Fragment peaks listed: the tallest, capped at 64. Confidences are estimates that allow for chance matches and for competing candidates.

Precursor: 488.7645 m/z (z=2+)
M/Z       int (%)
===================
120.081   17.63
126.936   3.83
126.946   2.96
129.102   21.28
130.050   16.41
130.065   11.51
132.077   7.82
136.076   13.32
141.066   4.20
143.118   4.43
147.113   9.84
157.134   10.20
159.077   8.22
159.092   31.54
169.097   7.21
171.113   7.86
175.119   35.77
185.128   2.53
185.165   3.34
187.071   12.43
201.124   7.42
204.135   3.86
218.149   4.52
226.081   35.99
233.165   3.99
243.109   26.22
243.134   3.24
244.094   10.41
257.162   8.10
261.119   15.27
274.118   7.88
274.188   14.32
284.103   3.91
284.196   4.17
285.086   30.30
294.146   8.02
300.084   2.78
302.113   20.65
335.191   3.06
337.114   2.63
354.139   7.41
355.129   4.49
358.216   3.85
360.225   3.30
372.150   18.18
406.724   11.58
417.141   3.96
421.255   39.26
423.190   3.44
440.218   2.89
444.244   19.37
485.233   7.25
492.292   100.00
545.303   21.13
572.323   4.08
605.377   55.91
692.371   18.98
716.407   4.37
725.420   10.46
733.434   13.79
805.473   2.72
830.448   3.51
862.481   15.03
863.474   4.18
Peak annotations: y1+ (175.119) | y4+ (492.292) | y5+ (605.377) | y6+ (733.434) | b2+ (244.094) | b3+ (372.150) | b4+ (485.233) | y6-NH3+ (716.407) | y7-H2O+ (830.448) | b2-H2O+ (226.081) | b3-H2O+ (354.139) | b3-NH3+ (355.129) | imm. F (120.081)
Candidate sequences:
- QDQIFGLR: 0.95
Mods: none | Calculated monoisotopic mass: 975.5138 Da | Backbone bonds with an ion: 4 of 7 | Protein's organism: Stylophora pistillata | Order taken from the database: Q1-D2, F5-L7

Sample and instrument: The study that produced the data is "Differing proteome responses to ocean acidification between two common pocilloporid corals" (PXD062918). Sample organism: Stylophora pistillata. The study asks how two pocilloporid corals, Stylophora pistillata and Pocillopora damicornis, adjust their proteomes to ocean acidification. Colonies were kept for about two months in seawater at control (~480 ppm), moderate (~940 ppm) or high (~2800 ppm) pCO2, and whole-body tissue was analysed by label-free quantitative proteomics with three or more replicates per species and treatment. Digestion of the proteins employed trypsin. Spectra were acquired by HCD fragmentation.